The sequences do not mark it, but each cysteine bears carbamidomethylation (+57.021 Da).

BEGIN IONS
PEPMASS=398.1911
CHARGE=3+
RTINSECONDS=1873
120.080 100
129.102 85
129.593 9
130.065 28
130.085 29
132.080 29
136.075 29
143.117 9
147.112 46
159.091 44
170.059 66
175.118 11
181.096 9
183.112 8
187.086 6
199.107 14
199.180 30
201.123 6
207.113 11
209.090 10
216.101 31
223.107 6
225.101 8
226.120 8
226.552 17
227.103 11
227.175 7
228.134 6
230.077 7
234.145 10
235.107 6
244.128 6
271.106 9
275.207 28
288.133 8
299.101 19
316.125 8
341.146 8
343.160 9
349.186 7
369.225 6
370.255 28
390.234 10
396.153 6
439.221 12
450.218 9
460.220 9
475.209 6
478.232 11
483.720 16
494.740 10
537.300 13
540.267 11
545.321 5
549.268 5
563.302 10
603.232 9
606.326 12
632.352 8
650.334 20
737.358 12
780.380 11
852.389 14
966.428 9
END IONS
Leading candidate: WEPENFDKK
Confidence: 0.99
Calculated mass: 1191.5560 Da; Precursor mass error: -3.8 ppm; Matched intensity: 40%; Backbone bonds with an ion: 6 of 8; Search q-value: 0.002; From protein: Membrane carboxypeptidase (Penicillin-binding protein) (Ferpe_1140, H9UCJ8); Protein positions: 359-367; Neutral mass: 1191.551 Da; Residues whose order the peaks leave open: W1-E2, E4-N5
Peak annotations: 120.08 -> F immonium, 129.10 -> y1-18, 147.11 -> y1, 159.09 -> W immonium, 130.09 -> y1-17, 275.21 -> y2, 537.30 -> y4, 439.22 -> y7(2+), 780.38 -> y6, 494.74 -> y8-18(2+), 390.23 -> y3, 129.59 -> y2-17(2+), 288.13 -> a2, 341.15 -> internal PEN, 316.13 -> b2
Another precursor seems to contribute: ILNDMKEAMK (3+), giving 227.18 -> b2, 349.19 -> y3, 478.23 -> y4, 606.33 -> y5, 852.39 -> y7, 966.43 -> y8

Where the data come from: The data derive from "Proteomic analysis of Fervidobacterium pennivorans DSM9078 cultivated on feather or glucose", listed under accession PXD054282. Material from Fervidobacterium pennivorans DSM 9078 was analysed. Recorded for this sample: strain: DSM 9078; genome: CP003260. Proteins were proteolysed with trypsin. The instrument in this experiment was Orbitrap Exploris 480.